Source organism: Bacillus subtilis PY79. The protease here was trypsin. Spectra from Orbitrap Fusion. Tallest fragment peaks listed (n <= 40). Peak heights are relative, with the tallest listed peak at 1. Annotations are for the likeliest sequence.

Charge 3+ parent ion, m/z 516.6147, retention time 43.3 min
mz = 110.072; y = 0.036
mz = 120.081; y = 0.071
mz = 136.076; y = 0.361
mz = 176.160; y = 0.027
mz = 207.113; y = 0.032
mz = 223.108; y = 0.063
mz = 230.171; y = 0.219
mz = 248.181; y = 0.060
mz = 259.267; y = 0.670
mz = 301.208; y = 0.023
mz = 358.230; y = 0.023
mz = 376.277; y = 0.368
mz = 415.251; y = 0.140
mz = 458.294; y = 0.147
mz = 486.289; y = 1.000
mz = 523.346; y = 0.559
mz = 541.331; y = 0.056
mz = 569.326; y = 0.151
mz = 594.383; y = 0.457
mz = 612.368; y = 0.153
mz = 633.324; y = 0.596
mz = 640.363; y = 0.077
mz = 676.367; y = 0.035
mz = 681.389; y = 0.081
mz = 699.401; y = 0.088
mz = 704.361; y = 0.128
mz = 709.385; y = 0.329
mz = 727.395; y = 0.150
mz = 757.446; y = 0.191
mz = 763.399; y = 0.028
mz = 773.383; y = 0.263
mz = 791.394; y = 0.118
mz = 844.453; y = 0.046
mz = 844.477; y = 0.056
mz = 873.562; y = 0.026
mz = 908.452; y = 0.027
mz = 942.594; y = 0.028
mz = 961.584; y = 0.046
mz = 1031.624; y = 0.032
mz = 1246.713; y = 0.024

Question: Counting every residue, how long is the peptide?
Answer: Its length is 11 residues.

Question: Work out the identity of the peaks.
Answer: 376.28 (y1 +K[+229.1629]) | 523.35 (y2 +F) | 594.38 (y3 +A) | 757.45 (y4 +Y) | 844.48 (y5 +S) | 301.21 (b1 +[+229.1629]-A) | 358.23 (b2 +G) | 415.25 (b3 +G) | 486.29 (b4 +A) | 633.32 (b5 +M[+15.9949]) | 704.36 (b6 +A) | 791.39 (b7 +S) | 569.33 (b5-CH4SO) | 640.36 (b6-CH4SO) | 727.40 (b7-CH4SO) | 773.38 (b7-H2O) | 458.29 (a4) | 676.37 (a6) | 763.40 (a7) | 120.08 (imm(F)) | 136.08 (imm(Y)) | 230.17 (whole tag)

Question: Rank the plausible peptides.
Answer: [+229.1629]-AGGAM[+15.9949]ASYAFK[+229.1629] (confidence 99%)

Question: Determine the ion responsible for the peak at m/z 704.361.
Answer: The peak at m/z 704.361 belongs to b6, i.e. the first 6 residues (AGGAMA), charge 1+.

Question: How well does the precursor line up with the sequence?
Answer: Using the theoretical m/z of 516.6146, one obtains an error of +0.2 ppm.

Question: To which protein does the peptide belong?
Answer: UPF0340 protein YwlG (ywlG, P39157), residues 103 to 113.